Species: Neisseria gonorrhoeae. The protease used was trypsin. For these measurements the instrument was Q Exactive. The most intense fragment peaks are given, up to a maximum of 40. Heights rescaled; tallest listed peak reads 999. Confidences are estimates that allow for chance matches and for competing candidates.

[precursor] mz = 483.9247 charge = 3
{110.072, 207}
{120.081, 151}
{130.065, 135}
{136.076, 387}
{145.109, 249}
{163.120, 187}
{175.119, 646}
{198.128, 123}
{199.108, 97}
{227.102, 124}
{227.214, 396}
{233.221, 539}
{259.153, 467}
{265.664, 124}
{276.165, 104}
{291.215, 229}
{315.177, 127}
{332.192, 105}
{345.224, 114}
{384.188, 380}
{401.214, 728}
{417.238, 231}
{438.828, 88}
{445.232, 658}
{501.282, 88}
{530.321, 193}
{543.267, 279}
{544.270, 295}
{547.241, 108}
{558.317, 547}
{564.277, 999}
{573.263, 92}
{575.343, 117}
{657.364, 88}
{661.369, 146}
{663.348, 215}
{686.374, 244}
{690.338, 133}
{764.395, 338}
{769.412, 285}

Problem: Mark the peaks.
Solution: [(175.119, "y1 +R"), (401.214, "y3 +PE"), (564.277, "y4 +Y"), (663.348, "y5 +V"), (764.395, "y6 +T"), (259.153, "b1 +[iTRAQ4plex]-N"), (445.232, "b2 +W"), (558.317, "b3 +L"), (686.374, "b4 +Q"), (384.188, "y3-17"), (769.412, "b5-18"), (417.238, "a2"), (530.321, "a3"), (199.108, "internal-PE-28"), (227.102, "internal-PE"), (136.076, "Y immonium"), (145.109, "intact tag")]

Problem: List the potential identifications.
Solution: {"[iTRAQ4plex]-NWLQTVYPER": 0.99}

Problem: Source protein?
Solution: Phosphotransferase (WHOF_01160, A0AB74EAT8), residues 9 to 18 (other genes whose proteins hold it: 2).

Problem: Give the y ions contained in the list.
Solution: y1, y3, y4, y5 and y6.